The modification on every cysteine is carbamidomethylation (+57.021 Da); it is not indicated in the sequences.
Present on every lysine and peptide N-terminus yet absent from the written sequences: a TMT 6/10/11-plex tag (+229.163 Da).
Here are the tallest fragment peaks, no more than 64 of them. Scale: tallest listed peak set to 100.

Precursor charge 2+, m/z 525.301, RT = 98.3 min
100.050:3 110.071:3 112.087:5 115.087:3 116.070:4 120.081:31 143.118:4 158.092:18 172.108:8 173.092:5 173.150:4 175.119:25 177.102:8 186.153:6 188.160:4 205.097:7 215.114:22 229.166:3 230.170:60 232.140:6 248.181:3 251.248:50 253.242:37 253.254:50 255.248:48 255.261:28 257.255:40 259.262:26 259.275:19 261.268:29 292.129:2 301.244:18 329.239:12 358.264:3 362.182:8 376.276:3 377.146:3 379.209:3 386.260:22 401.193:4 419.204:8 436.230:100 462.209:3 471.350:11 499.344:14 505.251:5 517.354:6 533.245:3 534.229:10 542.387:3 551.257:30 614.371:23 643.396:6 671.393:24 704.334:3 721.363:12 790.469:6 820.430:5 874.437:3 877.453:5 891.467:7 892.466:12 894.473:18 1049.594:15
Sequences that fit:
1. VGIN(deam)GFGR	0.99
Elemental formula: C44[13C]4H77N12[15N]O13
Monoisotopic mass: 1048.5868 Da
Bonds covered: 7 of 7
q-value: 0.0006
Measured neutral mass: 1048.587 Da
Peak annotations:
- y4, 436.23
- intact tag, 230.17
- immonium F, 120.08
- y5, 551.26
- y1, 175.12
- b5, 671.39
- b4, 614.37
- y2-17, 215.11
- b2, 386.26
- a1, 301.24
- y1-17, 158.09
- precursor, 1049.59
- b3, 499.34
- b1, 329.24
- y7, 721.36
- a3, 471.35
- y5-17, 534.23
- int(GF-28), 177.10
- y3-17, 362.18
- y4-17, 419.20
- int(GF), 205.10
- y2, 232.14
- a5, 643.40
- immonium R-17, 112.09
- int(N(deam)GFG), 377.15
- y7-17, 704.33
- y3, 379.21
- a2, 358.26

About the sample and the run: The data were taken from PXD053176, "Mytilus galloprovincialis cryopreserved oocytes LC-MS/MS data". Source species: Mytilus galloprovincialis. Sample details: material: oocytes; multiplexed conditions: seawater control, DMSO 1.5 M, ethylene glycol 1.5 M, each cryoprotectant with flash freezing or monitored slow freezing; fraction: 4. Digestion was done with trypsin. Mass spectrometer: LTQ Orbitrap Elite.